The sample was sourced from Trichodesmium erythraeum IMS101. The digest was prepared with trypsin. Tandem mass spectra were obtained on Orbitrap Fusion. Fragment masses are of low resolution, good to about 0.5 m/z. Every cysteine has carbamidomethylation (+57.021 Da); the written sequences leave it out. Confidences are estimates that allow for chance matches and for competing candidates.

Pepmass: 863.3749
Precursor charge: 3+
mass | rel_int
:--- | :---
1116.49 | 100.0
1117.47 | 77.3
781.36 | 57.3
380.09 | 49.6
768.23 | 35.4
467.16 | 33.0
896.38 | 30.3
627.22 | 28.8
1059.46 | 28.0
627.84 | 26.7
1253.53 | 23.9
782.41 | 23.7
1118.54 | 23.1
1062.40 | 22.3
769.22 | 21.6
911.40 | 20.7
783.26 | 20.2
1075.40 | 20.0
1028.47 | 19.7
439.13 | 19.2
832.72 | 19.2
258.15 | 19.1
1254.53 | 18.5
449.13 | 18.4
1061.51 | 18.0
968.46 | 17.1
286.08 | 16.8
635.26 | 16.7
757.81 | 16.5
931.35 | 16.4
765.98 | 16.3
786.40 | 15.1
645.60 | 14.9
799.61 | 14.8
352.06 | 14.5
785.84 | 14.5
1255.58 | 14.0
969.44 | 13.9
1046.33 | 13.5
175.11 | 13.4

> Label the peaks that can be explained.
y1 175.11
y7 781.36
y8 896.38
y9 1059.46
y10 1116.49
y11 1253.53
y11 2+ 627.22
y13 2+ 757.81
y14 2+ 785.84
y16 2+ 911.40
y17 2+ 968.46
y18 2+ 1061.51
b3 380.09
b4 467.16
b6 768.23
b7 931.35
b9 1075.40
b4-H2O 449.13
b5-H2O 635.26
a3 352.06
a4 439.13
b6 isotope 769.22
y7 isotope 782.41
y10 isotope 1117.47
y11 isotope 1254.53

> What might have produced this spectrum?
[Gln->pyro-Glu]-QMHSWDYSGPYHGYDGFAIFAR
Conf.: 0.99

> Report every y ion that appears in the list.
y1, y7, y8, y9, y10, y11, y13, y14, y16, y17 and y18.